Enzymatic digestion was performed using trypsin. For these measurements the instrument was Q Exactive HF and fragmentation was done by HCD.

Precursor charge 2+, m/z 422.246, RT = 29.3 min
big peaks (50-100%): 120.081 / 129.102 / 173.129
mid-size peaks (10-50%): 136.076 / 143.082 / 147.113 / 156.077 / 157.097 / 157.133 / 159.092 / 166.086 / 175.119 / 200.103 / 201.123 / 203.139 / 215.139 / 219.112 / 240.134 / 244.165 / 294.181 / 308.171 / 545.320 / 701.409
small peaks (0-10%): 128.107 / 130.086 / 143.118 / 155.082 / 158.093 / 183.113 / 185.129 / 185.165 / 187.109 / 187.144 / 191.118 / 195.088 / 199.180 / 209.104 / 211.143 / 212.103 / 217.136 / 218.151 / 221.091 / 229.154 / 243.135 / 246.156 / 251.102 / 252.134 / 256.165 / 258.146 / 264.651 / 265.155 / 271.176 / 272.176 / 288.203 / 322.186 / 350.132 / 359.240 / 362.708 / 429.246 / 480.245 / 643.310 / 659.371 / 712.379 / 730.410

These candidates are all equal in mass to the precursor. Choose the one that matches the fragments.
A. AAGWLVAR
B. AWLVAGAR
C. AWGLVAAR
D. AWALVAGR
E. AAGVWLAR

Answer: E

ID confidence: 99%
Assignments: b_2 at 143.082; y_1-17 at 158.093; immonium W at 159.092; y_1 at 175.119; b_3 at 200.103; y_2 at 246.156; y_4-17^2+ at 264.651; y_3 at 359.240; y_4 at 545.320; y_6 at 701.409